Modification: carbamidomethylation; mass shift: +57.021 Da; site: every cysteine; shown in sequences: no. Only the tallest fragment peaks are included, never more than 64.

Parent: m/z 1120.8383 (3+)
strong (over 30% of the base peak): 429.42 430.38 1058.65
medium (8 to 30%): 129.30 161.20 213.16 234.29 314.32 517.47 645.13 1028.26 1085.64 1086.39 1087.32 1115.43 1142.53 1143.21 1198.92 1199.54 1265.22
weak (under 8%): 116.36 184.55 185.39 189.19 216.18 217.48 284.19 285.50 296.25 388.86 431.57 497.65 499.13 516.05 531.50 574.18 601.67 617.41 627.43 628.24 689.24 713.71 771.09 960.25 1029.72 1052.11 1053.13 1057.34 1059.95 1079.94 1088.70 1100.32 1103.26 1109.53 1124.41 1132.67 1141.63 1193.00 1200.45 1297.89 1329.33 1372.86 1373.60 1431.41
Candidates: {"TSPDTDSEMLIDQ(deam)SPSDDKGHTEENLSPVSK": "possible", "TSPDTDSEMLIDQSPSDDKGHTEENLSPVSK isolated at M+1": "unlikely", "TSPDTDSEMLIDQSPSDDKGHTEEN(deam)LSPVSK": "unlikely"}
Matched peaks (first sequence): 129.30 = y1-H2O | 161.20 = a2 | 189.19 = b2 | 234.29 = y2 | 430.38 = y4 | 431.57 = y4 13C | 517.47 = y5 | 617.41 = b6 | 713.71 = y13 2+ | 771.09 = y14 2+ | 1085.64 = y10-H2O | 1087.32 = y30 3+ | 1142.53 = y21 2+ | 1198.92 = y22 2+ | 1297.89 = y12 | 1329.33 = y24 2+ | 1372.86 = y25 2+

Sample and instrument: Organisms in this study: Homo sapiens and Mus musculus. Conditions of this sample: genotype: Abca4-/-Rdh8-/- double knockout; material: retina. Proteolysis was carried out with trypsin. Setup: Orbitrap Fusion Lumos, HCD. Expect fragment mass errors of up to 0.5 m/z.